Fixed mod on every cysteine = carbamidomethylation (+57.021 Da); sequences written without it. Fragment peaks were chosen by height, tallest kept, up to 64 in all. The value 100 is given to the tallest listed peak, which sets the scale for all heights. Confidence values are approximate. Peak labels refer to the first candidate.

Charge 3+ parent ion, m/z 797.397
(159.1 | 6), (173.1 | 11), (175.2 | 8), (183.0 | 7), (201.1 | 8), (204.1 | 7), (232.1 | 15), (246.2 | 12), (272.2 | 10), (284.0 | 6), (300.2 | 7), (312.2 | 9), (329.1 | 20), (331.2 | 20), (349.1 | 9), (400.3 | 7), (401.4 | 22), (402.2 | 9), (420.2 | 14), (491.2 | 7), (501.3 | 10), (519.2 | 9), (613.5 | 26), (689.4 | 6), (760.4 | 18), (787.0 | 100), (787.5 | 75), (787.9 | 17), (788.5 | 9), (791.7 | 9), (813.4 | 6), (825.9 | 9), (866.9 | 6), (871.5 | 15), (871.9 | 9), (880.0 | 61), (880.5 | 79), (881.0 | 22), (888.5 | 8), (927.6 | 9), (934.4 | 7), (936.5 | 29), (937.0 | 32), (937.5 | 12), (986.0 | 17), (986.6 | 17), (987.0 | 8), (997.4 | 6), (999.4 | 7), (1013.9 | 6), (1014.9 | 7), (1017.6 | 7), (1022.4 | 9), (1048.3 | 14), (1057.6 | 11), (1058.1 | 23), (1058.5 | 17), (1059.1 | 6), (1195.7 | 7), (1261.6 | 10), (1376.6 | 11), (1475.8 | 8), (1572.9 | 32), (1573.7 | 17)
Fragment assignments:
y1	175.2
y3	401.4
y5	613.5
y6	760.4
y7	888.5
y8	1017.6
y10	1261.6
y11	1376.6
y12	1475.8
y13	1572.9
y13(2+)	787.0
y14(2+)	880.0
y15(2+)	936.5
y16(2+)	986.0
b3	349.1
b4	420.2
y15-H2O(2+)	927.6
b3-H2O	331.2
b5-H2O	501.3
a5	491.2
b5 or y13-H2O(3+)	519.2
y7-NH3 or y14-NH3(2+)	871.5
precursor-H2O(3+)	791.7
imm W	159.1
y13 M+1	1573.7
What it could be:
* TSCAVIWPVDEDEKFPDIIR, 99%
Calculated mass: 2389.1624 Da; Explained intensity: 46%; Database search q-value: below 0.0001; Protein match: AAA family ATPase, CDC48 subfamily (Nmar_1223, A9A5W4); Species: Nitrosopumilus maritimus; Precursor neutral mass: 2389.169 Da

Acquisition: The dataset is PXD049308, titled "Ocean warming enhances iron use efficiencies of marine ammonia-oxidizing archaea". Taxonomy: Nitrosopumilus maritimus SCM1. Recorded for this sample: strain: SCM1; material: whole cells; medium: trace metal clean medium with 1 mM ammonia. The sample was digested using trypsin. Analysis was carried out on Orbitrap Fusion. Fragments were measured at unit resolution, so match them within 0.5 m/z.